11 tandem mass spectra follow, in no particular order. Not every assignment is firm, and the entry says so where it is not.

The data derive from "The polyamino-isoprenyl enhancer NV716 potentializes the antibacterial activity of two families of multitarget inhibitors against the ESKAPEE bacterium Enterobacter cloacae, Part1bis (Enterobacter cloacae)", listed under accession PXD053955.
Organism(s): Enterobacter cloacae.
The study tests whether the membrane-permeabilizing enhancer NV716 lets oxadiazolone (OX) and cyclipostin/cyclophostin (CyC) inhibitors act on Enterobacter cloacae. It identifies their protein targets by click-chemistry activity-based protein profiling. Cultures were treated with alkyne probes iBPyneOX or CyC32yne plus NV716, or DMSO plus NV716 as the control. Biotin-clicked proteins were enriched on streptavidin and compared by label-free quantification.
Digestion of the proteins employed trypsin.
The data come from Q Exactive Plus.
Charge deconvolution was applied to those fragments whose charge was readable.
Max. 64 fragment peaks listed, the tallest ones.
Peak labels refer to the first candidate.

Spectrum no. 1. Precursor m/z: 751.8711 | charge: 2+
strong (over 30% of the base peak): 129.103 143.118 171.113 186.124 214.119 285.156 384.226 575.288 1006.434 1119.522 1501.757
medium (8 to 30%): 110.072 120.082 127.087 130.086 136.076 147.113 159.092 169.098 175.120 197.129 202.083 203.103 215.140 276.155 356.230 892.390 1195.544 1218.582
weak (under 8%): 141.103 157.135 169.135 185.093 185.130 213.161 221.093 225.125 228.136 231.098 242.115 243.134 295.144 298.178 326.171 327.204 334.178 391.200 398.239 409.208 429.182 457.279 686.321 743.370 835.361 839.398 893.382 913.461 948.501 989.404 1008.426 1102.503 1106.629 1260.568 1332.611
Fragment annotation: 147.11 (y1 +K), 276.16 (y2 +E), 575.29 (y5 +PAM), 835.36 (y7 +ME), 892.39 (y8 +G), 1006.43 (y9 +N), 1119.52 (y10 +I), 1218.58 (y11 +V), 171.11 (b2 +AV), 285.16 (b3 +N), 384.23 (b4 +V), 129.10 (y1-H2O), 130.09 (y1-NH3), 686.32 (y6-H2O), 989.40 (y9-NH3), 1102.50 (y10-NH3), 143.12 (a2), 356.23 (a4), 141.10 (int. PA-CO), 169.10 (int. PA), 186.12 (int. VN-CO), 213.16 (int. VI), 214.12 (int. VN), 228.14 (int. IN), 327.20 (int. NVI), 429.18 (int. MEPA)
Leading candidate: AVNVINGMEPAMEK - almost certain, 99%
Modified residues: none | Monoisotopic mass: 1501.7269 Da | Error: +0.5 ppm | Matched intensity: 65% | Bond coverage: 9 of 13 | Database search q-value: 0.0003 | Source protein: Protein translocase subunit SecA (secA, A0A7H8UA19) | Protein positions: 24-37 | Precursor neutral mass: 1501.728 Da

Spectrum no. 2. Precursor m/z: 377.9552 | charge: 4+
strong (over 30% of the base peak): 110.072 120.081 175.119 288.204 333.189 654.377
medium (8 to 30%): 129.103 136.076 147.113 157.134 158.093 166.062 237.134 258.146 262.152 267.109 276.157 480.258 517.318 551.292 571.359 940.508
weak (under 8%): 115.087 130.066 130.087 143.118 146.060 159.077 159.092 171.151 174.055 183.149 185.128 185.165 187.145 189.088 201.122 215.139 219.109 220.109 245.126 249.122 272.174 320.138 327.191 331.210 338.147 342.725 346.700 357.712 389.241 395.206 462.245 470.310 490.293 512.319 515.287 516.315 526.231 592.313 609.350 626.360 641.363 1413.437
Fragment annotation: 175.12 (y1 +R), 262.15 (y2 +S), 333.19 (y3 +A), 480.26 (y4 +F), 551.29 (y5 +A), 609.35 (b5), 515.29 (b9^2), 158.09 (y1-NH3), 245.13 (y2-NH3), 462.25 (y4-H2O), 346.70 (b6-H2O^2), 940.51 (b8-H2O), 159.08 (int. AS), 237.13 (int. VH), 249.12 (int. TF), 110.07 (immonium H), 120.08 (immonium F)
Leading candidate: KPFVHTFTAFASR - almost certain, 99%
Modified residues: none | Monoisotopic mass: 1507.7936 Da | Error: -1.2 ppm | Matched intensity: 45% | Bond coverage: 6 of 12 | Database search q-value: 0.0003 | Precursor neutral mass: 1507.792 Da

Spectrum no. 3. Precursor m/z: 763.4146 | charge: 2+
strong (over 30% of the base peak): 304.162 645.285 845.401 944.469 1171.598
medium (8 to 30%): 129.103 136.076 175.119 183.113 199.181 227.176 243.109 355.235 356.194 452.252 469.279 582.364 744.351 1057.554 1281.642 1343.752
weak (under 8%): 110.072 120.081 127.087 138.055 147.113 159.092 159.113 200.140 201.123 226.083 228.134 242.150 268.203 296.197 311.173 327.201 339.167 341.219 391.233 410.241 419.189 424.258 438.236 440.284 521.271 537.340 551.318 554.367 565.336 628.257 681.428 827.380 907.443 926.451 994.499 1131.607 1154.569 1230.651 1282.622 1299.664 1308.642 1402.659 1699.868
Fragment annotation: 175.12 (y1 +R), 304.16 (y2 +E), 419.19 (y3 +D), 645.29 (y5 +PE), 744.35 (y6 +V), 845.40 (y7 +T), 944.47 (y8 +V), 1057.55 (y9 +L), 1171.60 (y10 +N), 1299.66 (y11 +Q), 227.18 (b2 +LL), 355.24 (b3 +Q), 469.28 (b4 +N), 582.36 (b5 +L), 681.43 (b6 +V), 628.26 (y5-NH3), 926.45 (y8-H2O), 1154.57 (y10-NH3), 1281.64 (y11-H2O), 1282.62 (y11-NH3), 452.25 (b4-NH3), 565.34 (b5-NH3), 199.18 (a2), 554.37 (a5), 183.11 (int. VT-H2O), 200.14 (int. NL-CO), 201.12 (int. VT), 228.13 (int. NL), 242.15 (int. LQ), 243.11 (int. QN), 327.20 (int. NLV), 356.19 (int. LQN)
Leading candidate: LLQNLVTVPEDER - almost certain, 99%
Modified residues: none | Monoisotopic mass: 1524.8148 Da | Error: -0.1 ppm | Matched intensity: 80% | Bond coverage: 10 of 12 | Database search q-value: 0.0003 | Precursor neutral mass: 1524.815 Da

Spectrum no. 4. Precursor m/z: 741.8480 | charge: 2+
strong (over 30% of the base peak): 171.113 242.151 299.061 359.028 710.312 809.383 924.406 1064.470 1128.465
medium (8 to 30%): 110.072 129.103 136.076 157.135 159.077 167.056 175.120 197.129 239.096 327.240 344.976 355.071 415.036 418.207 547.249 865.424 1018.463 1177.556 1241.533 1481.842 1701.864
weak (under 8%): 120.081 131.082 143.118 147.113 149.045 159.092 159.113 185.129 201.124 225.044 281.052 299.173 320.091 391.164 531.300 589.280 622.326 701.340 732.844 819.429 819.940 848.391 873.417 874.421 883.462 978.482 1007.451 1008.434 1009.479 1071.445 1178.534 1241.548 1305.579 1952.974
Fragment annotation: 175.12 (y1 +R), 418.21 (y3 +NE), 547.25 (y4 +E), 710.31 (y5 +Y), 809.38 (y6 +V), 924.41 (y7 +D), 1071.45 (y8 +M[Oxidation]), 1128.47 (y9 +G), 1241.55 (y10 +L), 171.11 (b2 +IG), 242.15 (b3 +A), 1007.45 (y8-CH4SO), 1064.47 (y9-CH4SO), 1177.56 (y10-CH4SO), 143.12 (a2), 732.84 (prec-H2O^2), 157.14 (int. AL-CO), 185.13 (int. AL), 299.17 (int. GALG), 320.09 (int. GM[Oxidation]D), 136.08 (immonium Y)
Leading candidate: IGALGM[Oxidation]DVYENER - almost certain, 99%
Modified residues: oxidation on M6 | Monoisotopic mass: 1481.6820 Da | Error: -0.4 ppm | Matched intensity: 56% | Bond coverage: 10 of 12 | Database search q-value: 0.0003 | Precursor neutral mass: 1481.681 Da

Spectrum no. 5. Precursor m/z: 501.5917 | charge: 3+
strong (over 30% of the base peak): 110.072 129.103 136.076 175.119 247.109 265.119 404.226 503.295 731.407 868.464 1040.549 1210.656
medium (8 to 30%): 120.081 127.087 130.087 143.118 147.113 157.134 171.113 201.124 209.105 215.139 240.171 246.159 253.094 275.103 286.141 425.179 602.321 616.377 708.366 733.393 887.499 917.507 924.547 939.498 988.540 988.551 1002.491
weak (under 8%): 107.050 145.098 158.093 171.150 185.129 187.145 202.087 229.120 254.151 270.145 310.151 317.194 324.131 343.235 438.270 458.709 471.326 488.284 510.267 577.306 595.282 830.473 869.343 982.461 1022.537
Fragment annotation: 175.12 (y1 +R), 246.16 (y2 +A), 317.19 (y3 +A), 404.23 (y4 +S), 503.30 (y5 +V), 616.38 (y6 +I), 731.41 (y7 +D), 868.46 (y8 +H), 939.50 (y9 +A), 1040.55 (y10 +T), 1210.66 (y12 +GL), 158.09 (y1-NH3), 1022.54 (y10-H2O), 275.10 (b2-H2O), 982.46 (b9-H2O), 265.12 (a2), 143.12 (int. GL-CO), 171.11 (int. GL), 187.15 (int. LT-CO), 201.12 (int. DI-CO), 209.11 (int. AH), 215.14 (int. LT), 229.12 (int. DI), 253.09 (int. HD), 310.15 (int. TAH), 324.13 (int. AHD), 425.18 (int. TAHD), 110.07 (immonium H), 136.08 (immonium Y)
Leading candidate: EYGLTAHDIVSAAR - almost certain, 99%
Modified residues: none | Monoisotopic mass: 1501.7525 Da | Error: +0.5 ppm | Matched intensity: 67% | Bond coverage: 11 of 13 | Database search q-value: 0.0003 | Precursor neutral mass: 1501.753 Da

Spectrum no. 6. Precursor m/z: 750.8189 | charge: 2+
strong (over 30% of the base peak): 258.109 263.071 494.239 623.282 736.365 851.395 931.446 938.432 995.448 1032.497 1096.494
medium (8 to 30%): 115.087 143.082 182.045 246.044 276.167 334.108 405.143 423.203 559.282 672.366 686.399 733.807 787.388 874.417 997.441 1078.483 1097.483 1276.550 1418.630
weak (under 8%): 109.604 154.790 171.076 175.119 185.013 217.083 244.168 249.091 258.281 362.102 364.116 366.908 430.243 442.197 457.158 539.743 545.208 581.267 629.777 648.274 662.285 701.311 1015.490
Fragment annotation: 175.12 (y1 +R), 276.17 (y2 +T), 423.20 (y3 +M[Oxidation]), 494.24 (y4 +A), 623.28 (y5 +E), 736.37 (y6 +I), 851.40 (y7 +D), 938.43 (y8 +S), 995.45 (y9 +G), 1096.49 (y10 +T), 143.08 (b2 +AA), 258.11 (b3 +D), 405.14 (b4 +M[Oxidation]), 430.24 (y4-CH4SO), 559.28 (y5-CH4SO), 672.37 (y6-CH4SO), 931.45 (y9-CH4SO), 1032.50 (y10-CH4SO), 1078.48 (y10-H2O), 539.74 (y10-H2O^2), 442.20 (b5-CH4SO), 545.21 (b6-H2O), 115.09 (a2), 249.09 (int. M[Oxidation]T), 263.07 (int. DM[Oxidation]), 334.11 (int. ADM[Oxidation]), 364.12 (int. DM[Oxidation]T)
Leading candidate: AADM[Oxidation]TGSDIEAM[Oxidation]TR - almost certain, 99%
Modified residues: oxidation on M4 and oxidation on M12 | Monoisotopic mass: 1499.6232 Da | Error: +0.0 ppm | Matched intensity: 75% | Bond coverage: 12 of 13 | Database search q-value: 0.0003 | Source protein: Large ribosomal subunit protein uL11 (rplK, A0A176XAY2) | Protein positions: 114-127 | Precursor neutral mass: 1499.623 Da

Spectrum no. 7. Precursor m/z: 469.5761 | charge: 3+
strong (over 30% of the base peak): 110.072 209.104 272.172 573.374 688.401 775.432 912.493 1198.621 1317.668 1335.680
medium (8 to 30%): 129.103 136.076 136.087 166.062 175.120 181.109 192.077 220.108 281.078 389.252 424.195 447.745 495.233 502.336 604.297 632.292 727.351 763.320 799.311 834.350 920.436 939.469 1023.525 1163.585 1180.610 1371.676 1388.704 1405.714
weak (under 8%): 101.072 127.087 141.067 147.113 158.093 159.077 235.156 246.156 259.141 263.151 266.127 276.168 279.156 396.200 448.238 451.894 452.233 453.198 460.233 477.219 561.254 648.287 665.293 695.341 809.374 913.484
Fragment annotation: 175.12 (y1 +R), 276.17 (y2 +T), 389.25 (y3 +L), 502.34 (y4 +I), 573.37 (y5 +A), 688.40 (y6 +D), 775.43 (y7 +S), 912.49 (y8 +H), 1198.62 (y11 +GTQ), 1335.68 (y12 +H), 209.10 (b2 +AH), 266.13 (b3 +G), 495.23 (b5 +TQ), 632.29 (b6 +H), 834.35 (b8 +SD), 453.20 (b9^2 +A), 158.09 (y1-NH3), 259.14 (y2-NH3), 447.75 (y8-H2O^2), 448.24 (y8-NH3^2), 1023.53 (y9-NH3), 1180.61 (y11-H2O), 1317.67 (y12-H2O), 477.22 (b5-H2O), 181.11 (a2), 604.30 (a6), 141.07 (int. GT-H2O), 159.08 (int. GT), 424.20 (int. HGTQ), 101.07 (immonium Q), 110.07 (immonium H)
Leading candidate: AHGTQHSDAILTR - almost certain, 99%
Modified residues: none | Monoisotopic mass: 1405.7062 Da | Error: +0.2 ppm | Matched intensity: 68% | Bond coverage: 11 of 12 | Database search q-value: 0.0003 | Source protein: Gamma-glutamyl phosphate reductase (proA, A0A7H8UBT8) | Protein positions: 335-347 | Precursor neutral mass: 1405.706 Da

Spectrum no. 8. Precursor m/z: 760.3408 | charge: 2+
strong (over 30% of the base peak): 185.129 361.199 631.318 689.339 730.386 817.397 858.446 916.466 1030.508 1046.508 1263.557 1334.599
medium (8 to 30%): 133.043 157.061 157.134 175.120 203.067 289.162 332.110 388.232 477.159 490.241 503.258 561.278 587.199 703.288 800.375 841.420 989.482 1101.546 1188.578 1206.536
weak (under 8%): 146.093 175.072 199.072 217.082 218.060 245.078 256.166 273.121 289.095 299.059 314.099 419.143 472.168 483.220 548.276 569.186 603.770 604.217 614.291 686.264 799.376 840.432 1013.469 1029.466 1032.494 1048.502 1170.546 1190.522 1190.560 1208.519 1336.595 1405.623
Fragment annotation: 175.12 (y1 +R), 361.20 (y2 +W), 490.24 (y3 +E), 561.28 (y4 +A), 689.34 (y5 +Q), 817.40 (y6 +Q), 916.47 (y7 +V), 1030.51 (y8 +N), 1101.55 (y9 +A), 1188.58 (y10 +S), 203.07 (b2 +SD), 332.11 (b3 +E), 419.14 (b4 +S), 604.22 (b6 +AN), 703.29 (b7 +V), 800.38 (y6-NH3), 314.10 (b3-H2O), 472.17 (b5-H2O), 587.20 (b6-NH3), 686.26 (b7-NH3), 175.07 (a2), 199.07 (int. ES-H2O), 217.08 (int. ES), 245.08 (int. DE), 273.12 (int. SAN)
Leading candidate: SDESANVQQAEWR - almost certain, 99%
Modified residues: none | Monoisotopic mass: 1518.6699 Da | Error: -1.9 ppm | Matched intensity: 44% | Bond coverage: 11 of 12 | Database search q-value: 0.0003 | Precursor neutral mass: 1518.667 Da

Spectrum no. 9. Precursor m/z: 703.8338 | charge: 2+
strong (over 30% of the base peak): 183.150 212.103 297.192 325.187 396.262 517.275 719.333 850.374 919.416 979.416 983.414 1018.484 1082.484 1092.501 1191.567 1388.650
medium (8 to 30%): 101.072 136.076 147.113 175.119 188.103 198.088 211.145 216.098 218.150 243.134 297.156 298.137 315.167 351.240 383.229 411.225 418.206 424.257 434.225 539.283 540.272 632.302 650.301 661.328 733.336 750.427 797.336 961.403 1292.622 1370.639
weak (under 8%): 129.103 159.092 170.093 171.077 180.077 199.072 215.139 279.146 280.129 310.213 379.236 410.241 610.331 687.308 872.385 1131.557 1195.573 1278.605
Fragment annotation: 147.11 (y1 +K), 218.15 (y2 +A), 434.23 (y4 +TD), 650.30 (y6 +SE), 797.34 (y7 +M[Oxidation]), 983.41 (y8 +W), 1082.48 (y9 +V), 1195.57 (y10 +I), 1292.62 (y11 +P), 212.10 (b3 +GGP), 325.19 (b4 +I), 424.26 (b5 +V), 610.33 (b6 +W), 129.10 (y1-H2O), 315.17 (y3-H2O), 733.34 (y7-CH4SO), 919.42 (y8-CH4SO), 1018.48 (y9-CH4SO), 297.19 (a4), 396.26 (a5), 310.21 (int. PIV), 159.09 (immonium W)
Leading candidate: GGPIVWM[Oxidation]SETDAK - almost certain, 99%
Modified residues: oxidation on M7 | Monoisotopic mass: 1405.6548 Da | Error: -1.2 ppm | Matched intensity: 40% | Bond coverage: 9 of 12 | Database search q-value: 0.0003 | Precursor neutral mass: 1405.653 Da
Further peaks fit a co-eluting peptide: QSVLEMSDVNER (2+, m/z 703.83): 175.12 (y1), 216.10 (b2), 418.21 (y3), 517.28 (y4), 632.30 (y5), 719.33 (y6), 850.37 (y7), 979.42 (y8), 1092.50 (y9), 1191.57 (y10), 1278.61 (y11)

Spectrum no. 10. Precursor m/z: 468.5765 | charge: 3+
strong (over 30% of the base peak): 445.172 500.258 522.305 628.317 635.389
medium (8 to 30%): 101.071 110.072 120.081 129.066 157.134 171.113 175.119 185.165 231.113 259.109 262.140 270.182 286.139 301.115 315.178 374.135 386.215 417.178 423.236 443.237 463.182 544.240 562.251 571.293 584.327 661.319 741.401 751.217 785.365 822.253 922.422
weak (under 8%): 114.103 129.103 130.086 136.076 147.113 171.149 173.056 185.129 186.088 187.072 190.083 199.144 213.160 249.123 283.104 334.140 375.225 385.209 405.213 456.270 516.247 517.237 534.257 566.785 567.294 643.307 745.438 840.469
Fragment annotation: 147.11 (y1 +K), 785.37 (y6), 922.42 (y7 +H), 566.79 (y9^2 +PL), 129.10 (y1-H2O), 130.09 (y1-NH3), 110.07 (immonium H), 120.08 (immonium F), 136.08 (immonium Y)
Leading candidate: ISAPLHPAYFC[Carbamidomethyl]K - highly likely, 90%
Modified residues: carbamidomethylation on C11 | Monoisotopic mass: 1402.7067 Da | Error: +0.7 ppm | Matched intensity: 11% | Bond coverage: 4 of 11 | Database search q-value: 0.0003 | Source protein: Flagellar brake protein YcgR (ycgR, A0A7H8UFX6) | Protein positions: 119-130 | Precursor neutral mass: 1402.708 Da

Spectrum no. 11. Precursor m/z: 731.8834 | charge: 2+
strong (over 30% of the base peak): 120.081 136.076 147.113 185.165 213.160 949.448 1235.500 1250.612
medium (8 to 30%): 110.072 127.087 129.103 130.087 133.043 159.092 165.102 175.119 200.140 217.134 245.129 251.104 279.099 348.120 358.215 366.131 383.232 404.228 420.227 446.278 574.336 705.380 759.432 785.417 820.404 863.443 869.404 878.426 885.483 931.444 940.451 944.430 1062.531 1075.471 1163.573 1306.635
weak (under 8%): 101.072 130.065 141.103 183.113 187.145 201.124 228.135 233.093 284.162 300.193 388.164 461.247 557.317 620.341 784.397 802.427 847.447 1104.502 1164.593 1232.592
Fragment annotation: 147.11 (y1 +K), 446.28 (y3 +WL), 574.34 (y4 +Q), 705.38 (y5 +M), 820.40 (y6 +D), 949.45 (y7 +E), 1062.53 (y8 +I), 1163.57 (y9 +T), 1250.61 (y10 +S), 213.16 (b2 +IV), 300.19 (b3 +S), 129.10 (y1-H2O), 130.09 (y1-NH3), 931.44 (y7-H2O), 1232.59 (y10-H2O), 383.23 (b4-H2O), 185.17 (a2), 101.07 (immonium Q), 159.09 (immonium W)
Leading candidate: IVSTIEDMQWLK - about even, 50% / IVSTLEDMQWLK - about even, 50%
Mass alone cannot separate the I and L versions.
Precursor neutral mass: 1461.752 Da